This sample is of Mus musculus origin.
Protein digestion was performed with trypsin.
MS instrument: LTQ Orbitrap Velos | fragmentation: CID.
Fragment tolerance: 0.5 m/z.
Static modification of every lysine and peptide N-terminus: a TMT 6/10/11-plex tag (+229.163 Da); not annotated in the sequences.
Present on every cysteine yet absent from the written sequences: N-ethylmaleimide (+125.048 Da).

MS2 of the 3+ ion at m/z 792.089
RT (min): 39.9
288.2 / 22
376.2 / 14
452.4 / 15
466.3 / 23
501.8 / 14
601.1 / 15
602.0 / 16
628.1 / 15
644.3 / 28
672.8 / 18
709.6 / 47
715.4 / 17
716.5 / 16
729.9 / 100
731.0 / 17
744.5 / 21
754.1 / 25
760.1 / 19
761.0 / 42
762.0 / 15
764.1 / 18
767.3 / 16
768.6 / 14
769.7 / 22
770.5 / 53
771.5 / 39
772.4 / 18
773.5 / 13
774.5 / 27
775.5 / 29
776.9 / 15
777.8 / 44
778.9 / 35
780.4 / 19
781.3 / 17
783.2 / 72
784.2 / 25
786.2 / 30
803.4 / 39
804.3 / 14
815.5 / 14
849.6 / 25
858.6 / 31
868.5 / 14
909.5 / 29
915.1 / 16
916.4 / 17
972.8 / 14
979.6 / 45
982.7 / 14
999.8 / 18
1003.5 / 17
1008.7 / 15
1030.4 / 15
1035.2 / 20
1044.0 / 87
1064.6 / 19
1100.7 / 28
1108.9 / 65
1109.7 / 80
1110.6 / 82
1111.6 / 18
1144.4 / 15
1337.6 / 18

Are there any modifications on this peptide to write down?
No, there is none to report.

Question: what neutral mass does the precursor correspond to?
The expression (m/z − 1.00728) × 3 evaluates to 2373.245 Da.

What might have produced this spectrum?
EKSQACGGNLGSIEELR [99%]

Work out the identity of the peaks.
y2+ at 288.2, y8+ at 916.4, y9+ at 1030.4, y16++ at 1008.7, b4++ at 466.3, b5++ at 501.8, b7++ at 644.3, b9++ at 729.9, b12++ at 858.6, b13++ at 915.1, b14++ at 979.6, b15++ at 1044.0, b16++ at 1100.7, b12-H2O++ at 849.6, b15-H2O++ at 1035.2, a3+ at 775.5, b8++ or y16+++ at 672.8, y7+ or b3+ at 803.4

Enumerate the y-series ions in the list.
y2, y8, y9 and y16.

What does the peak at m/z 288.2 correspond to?
The ion observed at m/z 288.2 is y2+. It represents the last 2 residues (LR), charge 1+.

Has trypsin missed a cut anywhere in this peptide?
1 missed: after K2.